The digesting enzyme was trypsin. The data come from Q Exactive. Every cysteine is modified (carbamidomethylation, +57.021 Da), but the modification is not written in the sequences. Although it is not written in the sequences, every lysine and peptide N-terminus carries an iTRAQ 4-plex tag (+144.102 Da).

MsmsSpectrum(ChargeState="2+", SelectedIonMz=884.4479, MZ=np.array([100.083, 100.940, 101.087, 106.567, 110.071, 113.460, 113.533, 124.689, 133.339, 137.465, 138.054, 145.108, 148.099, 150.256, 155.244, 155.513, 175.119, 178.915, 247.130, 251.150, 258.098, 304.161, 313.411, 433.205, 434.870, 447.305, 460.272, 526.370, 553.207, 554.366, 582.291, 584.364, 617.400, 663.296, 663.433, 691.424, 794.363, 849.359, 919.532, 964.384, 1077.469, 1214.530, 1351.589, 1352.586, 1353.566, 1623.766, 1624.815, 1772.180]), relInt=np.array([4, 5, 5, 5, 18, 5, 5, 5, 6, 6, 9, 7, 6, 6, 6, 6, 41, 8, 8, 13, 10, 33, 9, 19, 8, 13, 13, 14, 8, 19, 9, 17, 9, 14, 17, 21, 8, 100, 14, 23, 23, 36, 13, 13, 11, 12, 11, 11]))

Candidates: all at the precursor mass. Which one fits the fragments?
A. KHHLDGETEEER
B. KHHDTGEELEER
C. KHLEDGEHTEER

Candidate A, KHHLDGETEEER. How many b and y ions match? 12 for A, 8 for B and 6 for C.

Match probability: 0.99
Annotation: 110.071 [imm. H], 145.108 [whole tag], 175.119 [y1], 251.150 [int. HL], 304.161 [y2], 433.205 [y3], 526.370 [a2], 554.366 [b2], 663.296 [y5], 663.433 [a3], 691.424 [b3], 849.359 [y7], 919.532 [b5], 964.384 [y8], 1077.469 [y9], 1214.530 [y10], 1351.589 [y11], 1352.586 [y11 isotope]